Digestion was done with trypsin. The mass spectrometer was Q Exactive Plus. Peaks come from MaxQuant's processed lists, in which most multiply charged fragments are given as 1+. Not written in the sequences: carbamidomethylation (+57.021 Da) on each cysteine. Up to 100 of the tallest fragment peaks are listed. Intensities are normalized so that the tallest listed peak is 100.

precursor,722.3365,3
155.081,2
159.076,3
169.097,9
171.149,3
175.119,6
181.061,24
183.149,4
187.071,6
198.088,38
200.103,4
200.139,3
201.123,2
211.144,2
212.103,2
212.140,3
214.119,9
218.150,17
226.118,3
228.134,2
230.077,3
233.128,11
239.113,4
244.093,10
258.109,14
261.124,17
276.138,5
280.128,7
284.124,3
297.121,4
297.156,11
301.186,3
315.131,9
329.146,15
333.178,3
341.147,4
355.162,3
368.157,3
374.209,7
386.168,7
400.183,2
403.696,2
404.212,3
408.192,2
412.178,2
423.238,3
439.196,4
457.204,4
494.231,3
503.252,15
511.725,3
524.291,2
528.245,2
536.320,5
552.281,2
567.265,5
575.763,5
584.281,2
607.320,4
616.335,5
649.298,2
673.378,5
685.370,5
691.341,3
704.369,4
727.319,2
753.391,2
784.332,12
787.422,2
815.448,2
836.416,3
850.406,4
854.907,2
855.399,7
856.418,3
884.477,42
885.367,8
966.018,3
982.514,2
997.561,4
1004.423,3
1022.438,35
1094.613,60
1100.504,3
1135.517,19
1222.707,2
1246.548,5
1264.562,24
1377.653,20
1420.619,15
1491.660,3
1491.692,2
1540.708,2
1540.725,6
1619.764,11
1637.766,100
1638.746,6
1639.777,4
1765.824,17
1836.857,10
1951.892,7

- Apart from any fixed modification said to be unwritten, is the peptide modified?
  No, nothing to report.

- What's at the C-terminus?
  Lysine, written K.

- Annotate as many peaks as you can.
  218.150 [y2+ +AK], 333.178 [y3+ +D], 404.212 [y4+ +A], 784.332 [y7+ +GCY], 1022.438 [y9+ +HT], 511.725 [y9++], 1135.517 [y10+ +I], 1264.562 [y11+ +E], 1377.653 [y12+ +I], 1540.708 [y13+ +Y], 1637.766 [y14+ +P], 854.907 [y15++ +A], 1765.824 [y16+ +G], 1836.857 [y17+ +A], 1951.892 [y18+ +D], 214.119 [b3+ +AAA], 329.146 [b4+ +D], 400.183 [b5+ +A], 457.204 [b6+ +G], 528.245 [b7+ +A], 691.341 [b14++], 200.139 [y2-H2O+], 201.123 [y2-NH3+], 1004.423 [y9-H2O+], 1246.548 [y11-H2O+], 1619.764 [y14-H2O+], 439.196 [b6-H2O+], 159.076 [internal-TG], 169.097 [internal-AP], 187.071 [internal-AD], 200.103 [internal-AGA], 226.118 [internal-GAP], 233.128 [internal-PY-CO], 239.113 [internal-HT], 244.093 [internal-DAG], 258.109 [internal-AAD], 261.124 [internal-PY], 297.156 [internal-AGAP], 315.131 [internal-ADAG], 374.209 [internal-PYI], 503.252 [internal-PYIE], 616.335 [internal-PYIEI], 753.391 [internal-PYIEIH]

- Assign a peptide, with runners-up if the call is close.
  AAADAGAPYIEIHTGCYADAK
Assignment confidence: 99%

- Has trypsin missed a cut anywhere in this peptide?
  None.

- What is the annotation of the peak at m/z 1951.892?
  m/z 1951.892 is labelled y18+, which refers to the last 18 residues (DAGAPYIEIHTGCYADAK), charge 1+.

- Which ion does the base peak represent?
  The signal at m/z 1637.766 corresponds to y14+, namely the last 14 residues (PYIEIHTGCYADAK), charge 1+.

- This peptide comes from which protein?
  Pyridoxine 5'-phosphate synthase (pdxJ, A0A7H8UHF1), residues 143 to 163.